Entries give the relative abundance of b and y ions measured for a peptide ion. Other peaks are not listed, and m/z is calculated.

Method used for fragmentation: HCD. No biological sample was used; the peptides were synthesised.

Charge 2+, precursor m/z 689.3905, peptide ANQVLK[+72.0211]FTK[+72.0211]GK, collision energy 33
147.113(59) (y1) / 186.087(190) (b2) / 204.134(236) (y2) / 314.146(575) (b3) / 404.250(384) (y3)
413.214(178) (b4) / 483.287(31) (y7++) / 505.298(357) (y4) / 526.298(46) (b5) / 652.366(578) (y5)
726.414(16) (b6) / 852.483(648) (y6) / 965.567(999) (y7) / 1064.635(326) (y8) / 1192.694(68) (y9)

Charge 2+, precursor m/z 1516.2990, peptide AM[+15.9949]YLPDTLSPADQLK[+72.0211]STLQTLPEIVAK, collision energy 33
147.113(48) (y1) / 218.150(116) (y2) / 219.080(810) (b2) / 317.218(185) (y3) / 382.143(999) (b3)
430.302(143) (y4) / 495.227(129) (b4) / 559.345(22) (y5) / 656.398(995) (y6) / 769.482(169) (y7)
808.355(64) (b7) / 870.529(126) (y8) / 921.439(39) (b8) / 998.588(110) (y9) / 1012.567(15) (y18++)
1111.672(77) (y10) / 1176.561(14) (b11) / 1212.720(75) (y11) / 1269.189(36) (y23++) / 1299.752(212) (y12)
1499.868(114) (y13) / 1612.952(49) (y14) / 1741.011(23) (y15) / 1856.037(16) (y16)

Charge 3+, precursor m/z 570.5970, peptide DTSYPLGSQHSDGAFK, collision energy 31
147.113(293) (y1) / 183.113(42) (y3++) / 217.082(230) (b2) / 294.181(212) (y2) / 304.114(34) (b3)
365.218(52) (y3) / 381.182(127) (y7++) / 422.240(121) (y4) / 488.728(460) (y9++) / 517.239(94) (y10++)
537.267(52) (y5) / 573.781(79) (y11++) / 622.307(999) (y12++) / 624.299(193) (y6) / 677.314(13) (b6)
703.839(103) (y13++) / 761.358(103) (y7) / 782.339(23) (b15++) / 889.416(33) (y8) / 976.448(301) (y9)
1033.470(213) (y10) / 1146.554(18) (y11) / 1243.607(22) (y12)

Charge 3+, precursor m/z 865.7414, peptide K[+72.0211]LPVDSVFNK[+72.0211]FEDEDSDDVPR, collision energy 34
175.119(729) (y1) / 186.124(111) (y3++) / 272.172(999) (y2) / 313.181(72) (b5++) / 314.207(410) (b2)
371.240(477) (y3) / 486.267(296) (y4) / 601.294(153) (y5) / 688.326(375) (y6) / 803.353(431) (y7)
811.456(75) (b7) / 932.396(344) (y8) / 1047.422(551) (y9) / 1072.567(110) (b9) / 1176.465(612) (y10)
1272.683(82) (b10) / 1323.534(519) (y11) / 1523.650(104) (y12)

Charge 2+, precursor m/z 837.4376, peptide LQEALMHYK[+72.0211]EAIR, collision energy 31
175.119(543) (y1) / 242.150(748) (b2) / 288.203(78) (y2) / 359.240(275) (y3) / 371.193(377) (b3)
412.210(118) (b7++) / 426.235(82) (y6++) / 442.230(360) (b4) / 488.283(175) (y4) / 494.764(200) (y7++)
555.314(161) (b5) / 560.284(188) (y8++) / 616.826(64) (y9++) / 652.345(249) (y10++) / 686.354(145) (b6)
688.399(179) (y5) / 693.840(40) (b11++) / 716.866(229) (y11++) / 750.382(67) (b12++) / 780.896(78) (y12++)
823.413(67) (b7) / 851.462(414) (y6) / 986.476(44) (b8) / 988.521(999) (y7) / 1119.562(814) (y8)
1186.593(56) (b9) / 1232.646(259) (y9) / 1303.683(332) (y10) / 1315.635(19) (b10) / 1386.672(7) (b11)
1432.725(249) (y11)

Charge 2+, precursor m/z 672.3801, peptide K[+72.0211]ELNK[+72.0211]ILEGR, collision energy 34
175.119(144) (y1) / 232.140(360) (y2) / 330.166(550) (b2) / 361.183(251) (y3) / 443.250(238) (b3)
474.267(440) (y4) / 557.293(96) (b4) / 587.351(390) (y5) / 757.409(125) (b5) / 787.467(335) (y6)
870.493(27) (b6) / 901.510(673) (y7) / 1014.594(999) (y8) / 1143.637(372) (y9)

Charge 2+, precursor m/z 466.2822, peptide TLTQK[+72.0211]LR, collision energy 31
175.119(95) (y1) / 215.139(364) (b2) / 288.203(71) (y2) / 308.692(11) (y4++) / 316.187(20) (b3)
322.684(1) (b5++) / 359.216(46) (y5++) / 415.758(8) (y6++) / 488.319(119) (y3) / 616.378(129) (y4)
644.361(3) (b5) / 717.425(999) (y5) / 830.509(22) (y6)

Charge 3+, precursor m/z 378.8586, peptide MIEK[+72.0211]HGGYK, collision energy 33
147.113(521) (y1) / 245.132(40) (b2) / 281.143(102) (y5++) / 310.176(152) (y2) / 367.198(210) (y3)
381.201(135) (y6++) / 424.219(999) (y4) / 445.722(93) (y7++) / 502.264(109) (y8++) / 561.278(783) (y5)
761.394(363) (y6) / 890.437(493) (y7)

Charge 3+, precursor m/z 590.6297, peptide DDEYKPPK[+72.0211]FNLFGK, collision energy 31
147.113(283) (y1) / 204.134(369) (y2) / 231.061(661) (b2) / 351.203(211) (y3) / 360.104(251) (b3)
363.203(197) (y6++) / 374.661(14) (b6++) / 423.187(87) (b7++) / 463.261(64) (y7++) / 464.287(172) (y4)
511.787(72) (y8++) / 523.167(6) (b4) / 560.313(999) (y9++) / 578.330(172) (y5) / 624.361(302) (y10++)
651.262(9) (b5) / 705.893(58) (y11++) / 710.343(78) (b11++) / 725.398(284) (y6) / 770.414(46) (y12++)
812.388(29) (b13++) / 827.927(6) (y13++) / 925.514(92) (y7) / 1022.567(146) (y8) / 1119.620(738) (y9)

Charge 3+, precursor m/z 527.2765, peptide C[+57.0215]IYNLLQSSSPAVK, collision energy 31
147.113(260) (y1) / 207.639(5) (y4++) / 246.181(166) (y2) / 251.155(80) (y5++) / 274.122(470) (b2)
317.218(54) (y3) / 414.271(545) (y4) / 437.185(187) (b3) / 501.303(345) (y5) / 551.228(818) (b4)
588.335(376) (y6) / 664.312(999) (b5) / 675.367(970) (y7) / 710.396(22) (y13++) / 777.396(90) (b6)
803.426(556) (y8) / 905.455(6) (b7) / 916.510(44) (y9) / 1143.637(3) (y11)

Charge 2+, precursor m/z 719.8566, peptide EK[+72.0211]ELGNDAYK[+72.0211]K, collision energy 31
147.113(347) (y1) / 315.161(2) (b5++) / 330.166(461) (b2) / 347.229(627) (y2) / 372.182(32) (b6++)
459.209(339) (b3) / 465.214(8) (b8++) / 510.292(303) (y3) / 555.277(109) (y9++) / 572.293(21) (b4)
581.329(265) (y4) / 629.314(22) (b5) / 655.335(38) (y10++) / 696.356(180) (y5) / 743.357(6) (b6)
810.399(200) (y6) / 858.384(2) (b7) / 867.421(999) (y7) / 929.421(17) (b8) / 980.505(598) (y8)
1109.547(551) (y9) / 1292.600(4) (b10) / 1309.663(4) (y10)

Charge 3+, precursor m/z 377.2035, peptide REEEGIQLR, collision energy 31
144.605(11) (y2++) / 175.119(315) (y1) / 208.634(25) (y3++) / 265.176(9) (y4++) / 286.151(113) (b2)
288.203(287) (y2) / 293.687(3) (y5++) / 301.132(13) (b5++) / 415.194(176) (b3) / 416.262(999) (y3)
478.246(17) (b8++) / 487.251(1) (y8++) / 529.346(61) (y4) / 544.236(114) (b4) / 586.367(94) (y5)
601.258(709) (b5) / 714.342(42) (b6) / 715.410(12) (y6) / 842.400(1) (b7)